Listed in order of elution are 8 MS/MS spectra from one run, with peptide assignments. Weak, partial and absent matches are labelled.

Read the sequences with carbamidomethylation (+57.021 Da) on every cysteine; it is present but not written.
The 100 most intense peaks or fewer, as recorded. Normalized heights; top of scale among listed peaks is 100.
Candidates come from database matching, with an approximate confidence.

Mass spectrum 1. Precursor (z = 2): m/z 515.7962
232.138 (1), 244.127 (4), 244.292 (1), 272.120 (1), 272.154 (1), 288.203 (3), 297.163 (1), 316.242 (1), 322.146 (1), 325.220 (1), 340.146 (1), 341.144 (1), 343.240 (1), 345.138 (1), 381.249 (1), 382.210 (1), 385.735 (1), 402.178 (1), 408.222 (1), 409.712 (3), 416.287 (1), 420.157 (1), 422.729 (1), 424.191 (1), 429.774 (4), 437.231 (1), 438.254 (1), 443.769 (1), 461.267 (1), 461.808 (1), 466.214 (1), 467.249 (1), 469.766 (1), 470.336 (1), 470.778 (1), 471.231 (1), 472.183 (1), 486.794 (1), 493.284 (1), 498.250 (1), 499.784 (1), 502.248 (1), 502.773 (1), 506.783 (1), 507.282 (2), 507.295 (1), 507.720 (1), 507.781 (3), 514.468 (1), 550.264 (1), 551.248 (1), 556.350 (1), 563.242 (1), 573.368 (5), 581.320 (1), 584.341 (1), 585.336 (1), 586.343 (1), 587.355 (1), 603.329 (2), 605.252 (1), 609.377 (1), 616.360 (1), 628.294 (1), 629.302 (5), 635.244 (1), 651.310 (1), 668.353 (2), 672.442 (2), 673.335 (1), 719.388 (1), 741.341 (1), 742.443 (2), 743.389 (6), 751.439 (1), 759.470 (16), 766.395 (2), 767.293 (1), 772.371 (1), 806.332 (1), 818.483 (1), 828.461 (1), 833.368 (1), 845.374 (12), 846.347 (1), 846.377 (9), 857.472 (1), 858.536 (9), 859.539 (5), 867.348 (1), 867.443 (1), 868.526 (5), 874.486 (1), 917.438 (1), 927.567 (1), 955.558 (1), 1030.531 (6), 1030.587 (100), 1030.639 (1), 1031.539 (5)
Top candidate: AAEKLTEIR
Estimated confidence: 25%
Competing matches: other, probability 75%
Peak identities: y2 +IR 288.203, y6 759.470, b3 +AAE 272.120, b7 743.389, y6-17 742.443, b4-18 382.210, a3 244.127, precursor-17(2+) 507.282, precursor 1030.587

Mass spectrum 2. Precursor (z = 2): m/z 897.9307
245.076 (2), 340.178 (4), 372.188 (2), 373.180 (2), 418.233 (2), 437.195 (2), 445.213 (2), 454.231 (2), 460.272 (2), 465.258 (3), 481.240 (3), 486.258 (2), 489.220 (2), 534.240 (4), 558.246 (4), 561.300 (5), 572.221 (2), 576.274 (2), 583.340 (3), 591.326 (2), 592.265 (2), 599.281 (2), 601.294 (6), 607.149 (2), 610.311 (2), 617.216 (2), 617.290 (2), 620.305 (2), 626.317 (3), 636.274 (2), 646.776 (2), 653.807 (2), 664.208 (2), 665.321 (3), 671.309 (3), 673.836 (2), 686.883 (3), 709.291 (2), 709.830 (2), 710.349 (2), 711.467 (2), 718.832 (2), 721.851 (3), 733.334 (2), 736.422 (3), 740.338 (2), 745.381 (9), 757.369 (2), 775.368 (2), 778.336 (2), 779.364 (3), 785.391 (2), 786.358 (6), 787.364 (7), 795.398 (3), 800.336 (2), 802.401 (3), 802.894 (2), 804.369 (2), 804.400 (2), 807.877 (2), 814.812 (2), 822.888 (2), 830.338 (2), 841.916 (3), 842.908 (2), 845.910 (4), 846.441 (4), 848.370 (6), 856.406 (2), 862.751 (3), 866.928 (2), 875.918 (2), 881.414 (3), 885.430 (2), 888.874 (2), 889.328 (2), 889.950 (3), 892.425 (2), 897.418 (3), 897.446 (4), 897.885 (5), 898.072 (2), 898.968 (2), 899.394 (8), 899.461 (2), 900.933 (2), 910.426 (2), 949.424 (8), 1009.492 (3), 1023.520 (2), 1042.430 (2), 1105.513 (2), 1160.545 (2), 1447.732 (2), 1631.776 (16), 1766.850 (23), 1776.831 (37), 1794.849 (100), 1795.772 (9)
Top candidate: unassigned

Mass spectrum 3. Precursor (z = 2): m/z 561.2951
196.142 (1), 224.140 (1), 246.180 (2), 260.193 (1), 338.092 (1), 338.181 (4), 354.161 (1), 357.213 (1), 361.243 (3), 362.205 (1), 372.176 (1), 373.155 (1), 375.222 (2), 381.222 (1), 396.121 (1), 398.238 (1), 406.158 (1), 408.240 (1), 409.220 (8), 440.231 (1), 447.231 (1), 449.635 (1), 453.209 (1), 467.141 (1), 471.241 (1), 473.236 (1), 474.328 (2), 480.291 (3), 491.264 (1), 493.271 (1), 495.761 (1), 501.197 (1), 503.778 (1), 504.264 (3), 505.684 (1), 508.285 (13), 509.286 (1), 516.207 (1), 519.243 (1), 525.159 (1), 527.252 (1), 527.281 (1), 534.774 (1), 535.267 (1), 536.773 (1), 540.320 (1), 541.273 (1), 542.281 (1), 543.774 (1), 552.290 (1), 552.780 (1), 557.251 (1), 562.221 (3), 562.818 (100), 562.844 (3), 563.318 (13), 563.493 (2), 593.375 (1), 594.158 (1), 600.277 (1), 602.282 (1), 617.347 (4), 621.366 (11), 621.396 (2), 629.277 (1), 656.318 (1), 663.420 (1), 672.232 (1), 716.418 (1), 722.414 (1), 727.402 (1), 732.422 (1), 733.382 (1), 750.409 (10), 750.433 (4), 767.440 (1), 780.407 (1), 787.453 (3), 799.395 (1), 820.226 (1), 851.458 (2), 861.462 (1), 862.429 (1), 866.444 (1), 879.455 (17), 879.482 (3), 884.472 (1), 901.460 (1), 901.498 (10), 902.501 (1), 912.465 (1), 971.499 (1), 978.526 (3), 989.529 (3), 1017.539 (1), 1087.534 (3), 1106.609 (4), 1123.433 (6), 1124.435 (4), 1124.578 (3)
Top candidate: NQEEFLTIK
Estimated confidence: 95%
Competing matches: none in contention
Theoretical neutral mass: 1120.5764 Da
Explained intensity: 9%
From protein: Chromatin structure-remodeling complex protein RSC3 (RSC3, Q06639)
Taxon: Saccharomyces cerevisiae
Peak identities: y2 +IK 260.193, y3 +T 361.243, y4 +L 474.328, y5 +F 621.396, y6 +E 750.433, y7 +E 879.482, y8(2+) +Q 504.264, b4 501.197, y6-18 732.422, y7-18 861.462, y8-18 989.529, y8-17(2+) 495.761, precursor-18(2+) 552.290, precursor-17(2+) 552.780

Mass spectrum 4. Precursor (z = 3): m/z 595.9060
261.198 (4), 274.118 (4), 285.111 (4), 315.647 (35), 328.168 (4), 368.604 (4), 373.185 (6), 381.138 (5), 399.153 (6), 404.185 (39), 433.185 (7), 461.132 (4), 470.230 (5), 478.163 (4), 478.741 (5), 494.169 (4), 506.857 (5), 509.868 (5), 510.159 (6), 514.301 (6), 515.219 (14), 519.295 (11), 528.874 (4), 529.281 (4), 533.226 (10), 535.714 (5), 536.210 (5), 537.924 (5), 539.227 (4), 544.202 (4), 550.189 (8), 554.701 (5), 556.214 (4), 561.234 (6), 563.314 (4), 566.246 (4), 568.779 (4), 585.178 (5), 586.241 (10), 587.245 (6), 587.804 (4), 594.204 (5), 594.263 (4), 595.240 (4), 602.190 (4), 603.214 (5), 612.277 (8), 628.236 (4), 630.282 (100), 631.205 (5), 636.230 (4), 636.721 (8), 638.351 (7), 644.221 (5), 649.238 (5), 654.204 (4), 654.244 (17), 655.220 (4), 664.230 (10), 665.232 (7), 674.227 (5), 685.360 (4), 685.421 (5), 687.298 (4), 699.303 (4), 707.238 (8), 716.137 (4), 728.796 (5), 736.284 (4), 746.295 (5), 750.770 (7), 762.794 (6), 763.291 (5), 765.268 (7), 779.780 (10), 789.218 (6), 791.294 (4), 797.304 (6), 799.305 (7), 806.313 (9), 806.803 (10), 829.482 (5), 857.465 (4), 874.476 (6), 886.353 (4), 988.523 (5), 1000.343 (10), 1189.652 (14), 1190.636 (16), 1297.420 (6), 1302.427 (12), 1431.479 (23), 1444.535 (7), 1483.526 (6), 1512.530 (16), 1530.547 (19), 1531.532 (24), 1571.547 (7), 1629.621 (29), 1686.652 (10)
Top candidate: unidentified

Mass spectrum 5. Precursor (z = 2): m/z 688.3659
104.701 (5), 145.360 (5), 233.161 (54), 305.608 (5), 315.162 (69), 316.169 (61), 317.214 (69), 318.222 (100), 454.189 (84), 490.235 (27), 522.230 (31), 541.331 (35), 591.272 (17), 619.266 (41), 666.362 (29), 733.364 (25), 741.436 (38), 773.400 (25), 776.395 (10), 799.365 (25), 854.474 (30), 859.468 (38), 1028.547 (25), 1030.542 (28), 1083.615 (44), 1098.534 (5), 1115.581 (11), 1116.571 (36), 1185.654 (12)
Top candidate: FLSSSNLFYVAK
Estimated confidence: 60%
Competing matches: other, probability 40%
Peak identities: y3 +VAK 317.214, y7 854.474, y9 +SS 1028.547, y10 +S 1115.581, y10-17 1098.534, b6-17 619.266, a2 233.161

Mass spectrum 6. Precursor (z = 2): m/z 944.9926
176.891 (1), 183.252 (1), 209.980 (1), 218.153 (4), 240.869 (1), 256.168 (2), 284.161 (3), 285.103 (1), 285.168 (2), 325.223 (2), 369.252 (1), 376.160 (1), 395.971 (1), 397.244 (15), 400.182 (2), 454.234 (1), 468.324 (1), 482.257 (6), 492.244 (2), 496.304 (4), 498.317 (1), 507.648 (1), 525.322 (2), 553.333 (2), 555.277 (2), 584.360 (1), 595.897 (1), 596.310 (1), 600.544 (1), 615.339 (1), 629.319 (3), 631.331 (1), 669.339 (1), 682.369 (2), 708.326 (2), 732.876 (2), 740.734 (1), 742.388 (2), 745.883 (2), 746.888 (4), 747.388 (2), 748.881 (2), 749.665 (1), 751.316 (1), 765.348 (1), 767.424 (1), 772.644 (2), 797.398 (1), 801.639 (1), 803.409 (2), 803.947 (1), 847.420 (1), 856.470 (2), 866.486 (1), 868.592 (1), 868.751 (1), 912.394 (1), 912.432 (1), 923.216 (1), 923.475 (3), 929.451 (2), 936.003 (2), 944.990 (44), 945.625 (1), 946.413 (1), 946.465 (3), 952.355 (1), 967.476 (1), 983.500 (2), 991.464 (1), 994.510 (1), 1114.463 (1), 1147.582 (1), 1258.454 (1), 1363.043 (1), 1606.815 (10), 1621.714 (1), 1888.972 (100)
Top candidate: KSSIGFFPLDDSLFTSK
Estimated confidence: 60%
Competing matches: other, probability 40%
Peak identities: y4 482.257, y6 +SL 682.369, y7 +D 797.398, y8 +D 912.432, b8-17 847.420, precursor(2+) 944.990, precursor 1888.972

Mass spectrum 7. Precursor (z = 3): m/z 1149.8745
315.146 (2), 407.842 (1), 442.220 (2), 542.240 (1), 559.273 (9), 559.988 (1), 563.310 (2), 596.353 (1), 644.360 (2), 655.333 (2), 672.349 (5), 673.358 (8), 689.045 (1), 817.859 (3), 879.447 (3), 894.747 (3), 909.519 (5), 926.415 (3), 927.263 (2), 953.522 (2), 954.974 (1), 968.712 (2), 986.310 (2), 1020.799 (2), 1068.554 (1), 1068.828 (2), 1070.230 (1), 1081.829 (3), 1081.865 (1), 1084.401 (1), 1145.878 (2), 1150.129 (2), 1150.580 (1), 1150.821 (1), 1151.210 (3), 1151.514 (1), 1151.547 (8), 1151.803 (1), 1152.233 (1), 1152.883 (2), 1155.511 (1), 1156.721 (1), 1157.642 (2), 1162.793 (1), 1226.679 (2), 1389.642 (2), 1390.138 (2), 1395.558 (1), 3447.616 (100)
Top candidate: MIWQLPIADPTSTAPEQQEQNSHDAPNWSR
Estimated confidence: 60%
Competing matches: other, probability 40%
Peak identities: b4 559.273, b5 +L 672.349, b8 +PIA 953.522, b9 +D 1068.554, b4-17 542.240, b5-17 655.333, a5 644.360, precursor 3447.616

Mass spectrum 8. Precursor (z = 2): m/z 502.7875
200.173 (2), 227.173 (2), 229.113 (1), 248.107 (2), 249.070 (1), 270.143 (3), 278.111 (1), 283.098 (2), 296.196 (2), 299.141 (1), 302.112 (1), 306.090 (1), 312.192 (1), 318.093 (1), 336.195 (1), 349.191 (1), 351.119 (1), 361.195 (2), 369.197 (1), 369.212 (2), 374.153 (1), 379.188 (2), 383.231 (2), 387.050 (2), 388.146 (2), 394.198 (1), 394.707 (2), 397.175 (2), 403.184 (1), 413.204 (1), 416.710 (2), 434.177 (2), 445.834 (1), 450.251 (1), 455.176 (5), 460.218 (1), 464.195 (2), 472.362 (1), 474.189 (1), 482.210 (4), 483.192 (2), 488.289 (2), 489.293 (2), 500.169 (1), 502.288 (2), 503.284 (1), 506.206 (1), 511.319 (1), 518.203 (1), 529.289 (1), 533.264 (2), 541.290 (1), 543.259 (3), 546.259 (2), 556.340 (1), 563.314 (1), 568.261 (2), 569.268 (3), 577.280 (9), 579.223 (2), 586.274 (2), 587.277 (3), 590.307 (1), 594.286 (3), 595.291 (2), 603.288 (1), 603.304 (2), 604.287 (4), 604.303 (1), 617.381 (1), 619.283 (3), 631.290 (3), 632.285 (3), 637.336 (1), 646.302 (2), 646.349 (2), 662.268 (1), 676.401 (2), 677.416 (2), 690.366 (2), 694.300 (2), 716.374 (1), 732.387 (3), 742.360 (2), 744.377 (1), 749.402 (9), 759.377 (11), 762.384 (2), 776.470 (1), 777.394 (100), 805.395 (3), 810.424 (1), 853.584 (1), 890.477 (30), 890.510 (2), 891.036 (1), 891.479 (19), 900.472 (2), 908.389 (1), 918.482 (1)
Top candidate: unassigned

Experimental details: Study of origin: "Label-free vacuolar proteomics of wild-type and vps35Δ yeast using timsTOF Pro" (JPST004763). Species: Saccharomyces cerevisiae. Sample details: strain: BY4741; material: isolated vacuoles; genotype: vps35 deletion; time: stationary phase. Digestion of the proteins employed trypsin. Which instrument? timsTOF Pro.